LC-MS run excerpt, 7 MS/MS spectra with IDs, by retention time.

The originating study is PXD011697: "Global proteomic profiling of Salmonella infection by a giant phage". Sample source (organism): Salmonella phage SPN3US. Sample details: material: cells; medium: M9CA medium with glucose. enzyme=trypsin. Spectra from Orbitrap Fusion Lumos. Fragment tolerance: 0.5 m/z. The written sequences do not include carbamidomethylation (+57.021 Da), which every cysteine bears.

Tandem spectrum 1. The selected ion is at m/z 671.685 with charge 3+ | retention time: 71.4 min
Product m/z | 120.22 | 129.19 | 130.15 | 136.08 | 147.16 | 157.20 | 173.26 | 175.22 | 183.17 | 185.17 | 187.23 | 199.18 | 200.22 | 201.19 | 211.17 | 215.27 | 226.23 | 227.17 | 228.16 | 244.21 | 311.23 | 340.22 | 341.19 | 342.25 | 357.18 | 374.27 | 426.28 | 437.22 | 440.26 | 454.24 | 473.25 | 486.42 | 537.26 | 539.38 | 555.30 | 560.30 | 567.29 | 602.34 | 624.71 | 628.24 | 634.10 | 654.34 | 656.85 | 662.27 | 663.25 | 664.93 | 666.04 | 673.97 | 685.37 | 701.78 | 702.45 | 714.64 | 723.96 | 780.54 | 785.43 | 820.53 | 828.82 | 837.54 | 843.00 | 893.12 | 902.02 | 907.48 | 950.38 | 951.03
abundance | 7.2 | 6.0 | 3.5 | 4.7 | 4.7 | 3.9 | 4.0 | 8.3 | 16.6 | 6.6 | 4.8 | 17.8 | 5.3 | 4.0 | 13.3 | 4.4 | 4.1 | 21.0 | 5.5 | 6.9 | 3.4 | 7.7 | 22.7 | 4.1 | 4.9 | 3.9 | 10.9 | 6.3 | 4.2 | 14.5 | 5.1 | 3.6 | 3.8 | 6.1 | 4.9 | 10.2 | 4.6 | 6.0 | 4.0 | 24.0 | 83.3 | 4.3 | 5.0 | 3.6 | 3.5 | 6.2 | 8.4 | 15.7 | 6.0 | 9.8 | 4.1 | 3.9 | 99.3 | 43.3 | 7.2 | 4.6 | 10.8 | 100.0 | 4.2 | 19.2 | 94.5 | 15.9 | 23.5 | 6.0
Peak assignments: 175.22 y1 | 374.27 y4 | 473.25 y5 | 602.34 y6 | 560.30 y10 2+ | 723.96 y13 2+ | 780.54 y14 2+ | 837.54 y15 2+ | 902.02 y16 2+ | 950.38 y17 2+ | 634.10 y17 3+ | 211.17 b2 | 340.22 b3 | 454.24 b4 | 567.29 b5 | 820.53 b14 2+ | 357.18 y4-NH3 | 893.12 y16-H2O 2+ | 183.17 a2 | 426.28 a4 | 666.04 parent-H2O 3+ | 120.22 imm(F)
Candidates, best first:
- LPENITPEFVRDEVAAGR (99%)
PTMs: none; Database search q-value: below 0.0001

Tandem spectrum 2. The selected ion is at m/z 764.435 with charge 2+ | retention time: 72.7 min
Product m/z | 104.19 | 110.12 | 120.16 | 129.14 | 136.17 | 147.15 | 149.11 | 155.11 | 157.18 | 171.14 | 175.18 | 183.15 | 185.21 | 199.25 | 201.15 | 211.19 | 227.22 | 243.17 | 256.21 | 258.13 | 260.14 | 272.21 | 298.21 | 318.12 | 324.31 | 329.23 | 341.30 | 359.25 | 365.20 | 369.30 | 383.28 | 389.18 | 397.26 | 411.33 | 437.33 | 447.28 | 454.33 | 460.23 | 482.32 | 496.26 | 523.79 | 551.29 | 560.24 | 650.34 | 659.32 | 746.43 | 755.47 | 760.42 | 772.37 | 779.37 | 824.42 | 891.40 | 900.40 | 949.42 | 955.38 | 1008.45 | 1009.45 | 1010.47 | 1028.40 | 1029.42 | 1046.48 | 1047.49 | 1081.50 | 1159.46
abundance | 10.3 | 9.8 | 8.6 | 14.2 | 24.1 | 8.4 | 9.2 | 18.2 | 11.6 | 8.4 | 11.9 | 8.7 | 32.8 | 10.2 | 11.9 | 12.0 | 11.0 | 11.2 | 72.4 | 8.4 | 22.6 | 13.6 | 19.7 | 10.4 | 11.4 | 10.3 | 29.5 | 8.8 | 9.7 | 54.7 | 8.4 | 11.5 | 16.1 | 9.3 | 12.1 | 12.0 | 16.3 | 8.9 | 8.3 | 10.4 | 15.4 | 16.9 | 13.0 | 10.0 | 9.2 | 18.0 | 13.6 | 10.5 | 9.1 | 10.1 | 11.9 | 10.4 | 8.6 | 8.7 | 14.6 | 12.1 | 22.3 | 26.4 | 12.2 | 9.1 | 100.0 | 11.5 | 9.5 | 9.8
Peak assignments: 147.15 y1 | 551.29 y5 | 650.34 y6 | 779.37 y7 | 949.42 y9 | 1046.48 y10 | 523.79 y10 2+ | 185.21 b2 | 256.21 b3 | 369.30 b4 | 482.32 b5 | 129.14 y1-H2O | 157.18 a2 | 341.30 a4 | 454.33 a5 | 755.47 parent-H2O 2+ | 1047.49 y10 isotope
Candidates, best first:
- LAALLPGIEVSTTDK (99%)
PTMs: none; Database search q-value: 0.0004

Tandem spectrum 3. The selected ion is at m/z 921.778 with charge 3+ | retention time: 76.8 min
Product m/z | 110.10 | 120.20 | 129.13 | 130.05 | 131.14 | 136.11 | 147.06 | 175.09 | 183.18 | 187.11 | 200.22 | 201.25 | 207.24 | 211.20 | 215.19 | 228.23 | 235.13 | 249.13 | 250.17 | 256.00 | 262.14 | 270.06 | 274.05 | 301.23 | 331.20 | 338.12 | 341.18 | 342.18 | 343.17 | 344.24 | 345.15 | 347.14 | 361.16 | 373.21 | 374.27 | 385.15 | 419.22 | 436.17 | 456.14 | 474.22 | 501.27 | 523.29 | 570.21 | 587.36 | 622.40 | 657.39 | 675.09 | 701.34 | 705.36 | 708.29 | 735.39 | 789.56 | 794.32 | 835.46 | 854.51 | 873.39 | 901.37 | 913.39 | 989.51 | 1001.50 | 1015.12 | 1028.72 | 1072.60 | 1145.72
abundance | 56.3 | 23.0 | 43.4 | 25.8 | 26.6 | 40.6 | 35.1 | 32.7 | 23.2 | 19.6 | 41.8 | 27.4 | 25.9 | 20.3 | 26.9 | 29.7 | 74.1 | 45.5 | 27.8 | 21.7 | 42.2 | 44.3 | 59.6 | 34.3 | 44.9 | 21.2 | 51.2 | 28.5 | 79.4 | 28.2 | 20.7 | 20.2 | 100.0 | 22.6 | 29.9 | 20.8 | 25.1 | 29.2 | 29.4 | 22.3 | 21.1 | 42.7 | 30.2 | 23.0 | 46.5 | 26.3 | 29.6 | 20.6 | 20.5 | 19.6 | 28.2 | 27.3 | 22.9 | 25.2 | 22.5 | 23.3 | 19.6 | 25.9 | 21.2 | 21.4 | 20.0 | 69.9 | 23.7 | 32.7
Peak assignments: 175.09 y1 | 274.05 y2 | 373.21 y3 | 187.11 y3 2+ | 301.23 y5 2+ | 705.36 y12 2+ | 675.09 b6 | 147.06 a2 | 835.46 y7 or y14 2+ | 120.20 imm(F)
Candidates, best first:
- SSEWGQACTSIFEKFLGFSPMVVR (85%)
- something unlisted (15%)
PTMs: only the fixed ones; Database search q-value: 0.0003

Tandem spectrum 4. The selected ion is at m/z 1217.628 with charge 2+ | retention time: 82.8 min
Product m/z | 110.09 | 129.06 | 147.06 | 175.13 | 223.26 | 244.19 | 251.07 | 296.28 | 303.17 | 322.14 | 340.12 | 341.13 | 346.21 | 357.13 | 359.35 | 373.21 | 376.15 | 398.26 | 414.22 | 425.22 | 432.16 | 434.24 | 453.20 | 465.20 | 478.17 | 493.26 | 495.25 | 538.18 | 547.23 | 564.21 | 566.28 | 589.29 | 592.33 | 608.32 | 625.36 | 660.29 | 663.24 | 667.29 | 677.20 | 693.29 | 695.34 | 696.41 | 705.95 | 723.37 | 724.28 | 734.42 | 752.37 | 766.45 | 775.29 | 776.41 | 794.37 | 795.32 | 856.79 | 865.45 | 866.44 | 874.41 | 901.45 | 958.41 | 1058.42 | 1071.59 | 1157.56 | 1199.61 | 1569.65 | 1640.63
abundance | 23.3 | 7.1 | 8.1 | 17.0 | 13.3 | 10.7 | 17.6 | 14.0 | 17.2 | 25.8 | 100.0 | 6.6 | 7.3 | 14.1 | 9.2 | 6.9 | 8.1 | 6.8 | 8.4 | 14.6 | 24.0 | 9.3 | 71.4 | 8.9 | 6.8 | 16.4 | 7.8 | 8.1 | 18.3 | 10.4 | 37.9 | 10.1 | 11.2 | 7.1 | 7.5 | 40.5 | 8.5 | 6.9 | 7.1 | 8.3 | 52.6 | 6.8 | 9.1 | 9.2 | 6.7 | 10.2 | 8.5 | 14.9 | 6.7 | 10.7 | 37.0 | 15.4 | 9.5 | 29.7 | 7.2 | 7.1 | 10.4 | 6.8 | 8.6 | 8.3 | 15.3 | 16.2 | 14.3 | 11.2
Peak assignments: 175.13 y1 | 303.17 y2 | 432.16 y3 | 547.23 y4 | 660.29 y5 | 775.29 y6 | 874.41 y7 | 1058.42 y9 | 1157.56 y10 | 1569.65 y14 | 1640.63 y15 | 340.12 b3 | 453.20 b4 | 566.28 b5 | 695.34 b6 | 794.37 b7 | 865.45 b8 | 414.22 y3-H2O | 322.14 b3-H2O | 677.20 b6-H2O | 776.41 b7-H2O | 425.22 a4 | 667.29 a6 | 766.45 a7 | 110.09 imm(H) | 696.41 b6 isotope | 795.32 b7 isotope | 866.44 b8 isotope
Candidates, best first:
- TTHILEVAPEADVLAVDIDEQR (99%)
PTMs: none; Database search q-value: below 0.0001

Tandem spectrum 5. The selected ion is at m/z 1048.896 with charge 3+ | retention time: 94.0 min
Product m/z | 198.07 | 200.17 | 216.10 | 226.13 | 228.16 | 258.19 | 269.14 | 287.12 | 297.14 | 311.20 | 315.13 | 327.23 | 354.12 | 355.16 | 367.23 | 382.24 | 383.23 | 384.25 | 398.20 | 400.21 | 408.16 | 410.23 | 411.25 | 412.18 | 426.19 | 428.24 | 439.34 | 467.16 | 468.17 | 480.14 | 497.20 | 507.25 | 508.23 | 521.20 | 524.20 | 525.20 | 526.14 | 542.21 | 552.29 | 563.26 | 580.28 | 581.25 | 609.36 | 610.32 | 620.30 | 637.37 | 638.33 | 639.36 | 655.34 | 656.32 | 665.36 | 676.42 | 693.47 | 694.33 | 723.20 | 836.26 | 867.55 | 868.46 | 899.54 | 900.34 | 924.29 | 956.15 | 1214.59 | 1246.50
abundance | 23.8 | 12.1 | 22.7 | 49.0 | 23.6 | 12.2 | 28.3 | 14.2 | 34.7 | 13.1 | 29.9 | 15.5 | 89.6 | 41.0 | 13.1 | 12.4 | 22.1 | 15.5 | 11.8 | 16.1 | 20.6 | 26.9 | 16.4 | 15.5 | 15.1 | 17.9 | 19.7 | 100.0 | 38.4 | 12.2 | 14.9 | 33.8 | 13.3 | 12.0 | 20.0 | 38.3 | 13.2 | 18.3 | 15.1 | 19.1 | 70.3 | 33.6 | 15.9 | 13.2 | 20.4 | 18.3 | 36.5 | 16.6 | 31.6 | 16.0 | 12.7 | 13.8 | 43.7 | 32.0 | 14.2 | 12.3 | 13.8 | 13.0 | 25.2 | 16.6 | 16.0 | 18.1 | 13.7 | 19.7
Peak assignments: 226.13 y3 2+ | 609.36 y5 | 836.26 y7 | 693.47 y12 2+ | 899.54 y16 2+ | 956.15 y17 2+ | 216.10 b3 | 315.13 b4 | 428.24 b5 | 542.21 b6 | 655.34 b7 | 198.07 b3-H2O | 297.14 b4-H2O | 410.23 b5-H2O | 524.20 b6-H2O | 525.20 b6-NH3 | 637.37 b7-H2O | 287.12 a4 | 400.21 a5 | 723.20 y6 or b14 2+ | 526.14 b6-NH3 isotope | 656.32 b7 isotope
Candidates, best first:
- GGTVLNIPQQLILPDTVHEGIIINSAEM(ox)R (90%)
PTMs: oxidation on M28; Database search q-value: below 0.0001

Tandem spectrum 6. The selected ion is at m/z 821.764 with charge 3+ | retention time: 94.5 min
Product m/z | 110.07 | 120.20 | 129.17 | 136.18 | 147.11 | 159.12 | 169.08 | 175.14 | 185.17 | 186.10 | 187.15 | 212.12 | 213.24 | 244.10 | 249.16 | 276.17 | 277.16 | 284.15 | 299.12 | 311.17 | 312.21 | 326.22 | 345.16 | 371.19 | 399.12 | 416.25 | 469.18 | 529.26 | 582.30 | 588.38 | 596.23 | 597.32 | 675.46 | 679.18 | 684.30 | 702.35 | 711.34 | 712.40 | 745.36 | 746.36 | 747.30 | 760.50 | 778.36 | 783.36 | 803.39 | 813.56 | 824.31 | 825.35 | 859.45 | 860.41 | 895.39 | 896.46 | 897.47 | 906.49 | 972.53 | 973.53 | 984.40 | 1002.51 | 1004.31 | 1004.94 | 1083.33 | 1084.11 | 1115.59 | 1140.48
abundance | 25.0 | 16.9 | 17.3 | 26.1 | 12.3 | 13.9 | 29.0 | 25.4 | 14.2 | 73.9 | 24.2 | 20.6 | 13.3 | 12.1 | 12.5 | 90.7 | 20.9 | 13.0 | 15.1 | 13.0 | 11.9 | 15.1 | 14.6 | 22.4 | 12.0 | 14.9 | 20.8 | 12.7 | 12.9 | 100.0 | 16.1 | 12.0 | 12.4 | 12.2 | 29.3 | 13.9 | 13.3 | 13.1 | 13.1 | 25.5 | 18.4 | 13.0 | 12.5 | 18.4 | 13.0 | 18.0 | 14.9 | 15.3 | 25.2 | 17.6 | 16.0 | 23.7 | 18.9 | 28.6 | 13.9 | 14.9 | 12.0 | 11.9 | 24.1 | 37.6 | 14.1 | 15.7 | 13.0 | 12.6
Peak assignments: 175.14 y1 | 276.17 y2 | 746.36 y6 | 972.53 y8 | 1004.31 y17 2+ | 1083.33 y19 2+ | 186.10 b2 | 299.12 b3 | 169.08 b2-NH3 | 110.07 imm(H) | 120.20 imm(F) | 159.12 imm(W)
Candidates, best first:
- GQISAPVHSSFGWHLIELLDTR (90%)
PTMs: none; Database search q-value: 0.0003

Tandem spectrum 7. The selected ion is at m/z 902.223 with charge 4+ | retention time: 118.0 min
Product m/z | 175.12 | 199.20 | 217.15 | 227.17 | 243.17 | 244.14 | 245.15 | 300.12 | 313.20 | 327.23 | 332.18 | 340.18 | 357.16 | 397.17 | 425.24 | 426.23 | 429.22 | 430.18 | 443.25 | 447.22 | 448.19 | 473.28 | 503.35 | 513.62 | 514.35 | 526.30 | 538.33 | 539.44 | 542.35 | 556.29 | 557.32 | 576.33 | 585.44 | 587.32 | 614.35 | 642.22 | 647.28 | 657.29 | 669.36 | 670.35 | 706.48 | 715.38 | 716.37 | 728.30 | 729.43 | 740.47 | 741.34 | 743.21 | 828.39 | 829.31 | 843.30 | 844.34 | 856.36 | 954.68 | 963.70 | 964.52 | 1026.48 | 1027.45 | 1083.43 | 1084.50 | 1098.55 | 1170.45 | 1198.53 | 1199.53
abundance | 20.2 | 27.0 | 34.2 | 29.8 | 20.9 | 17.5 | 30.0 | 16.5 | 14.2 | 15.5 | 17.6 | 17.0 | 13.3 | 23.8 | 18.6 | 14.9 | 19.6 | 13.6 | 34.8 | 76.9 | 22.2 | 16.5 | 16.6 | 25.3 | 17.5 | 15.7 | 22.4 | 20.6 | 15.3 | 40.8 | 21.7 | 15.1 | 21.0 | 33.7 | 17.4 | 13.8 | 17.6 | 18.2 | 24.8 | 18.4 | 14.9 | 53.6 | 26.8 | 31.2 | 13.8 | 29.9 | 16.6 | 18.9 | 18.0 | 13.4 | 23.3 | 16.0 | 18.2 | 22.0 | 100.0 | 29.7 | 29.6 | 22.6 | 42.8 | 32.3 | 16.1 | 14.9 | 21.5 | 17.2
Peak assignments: 175.12 y1 | 473.28 y4 | 587.32 y5 | 715.38 y6 | 828.39 y7 | 1026.48 y9 | 1083.43 y10 | 542.35 y10 2+ | 1198.53 y11 | 740.47 y14 2+ | 963.70 y18 2+ | 227.17 b2 | 443.25 b4 | 556.29 b5 | 669.36 b6 | 1098.55 b11 | 425.24 b4-H2O | 538.33 b5-H2O | 199.20 a2 | 716.37 y6 isotope | 1027.45 y9 isotope | 1084.50 y10 isotope | 1199.53 y11 isotope
Candidates, best first:
- IIDTLIDAGADALELGVPFSDPLADGPTIQNANLR (90%)
PTMs: none; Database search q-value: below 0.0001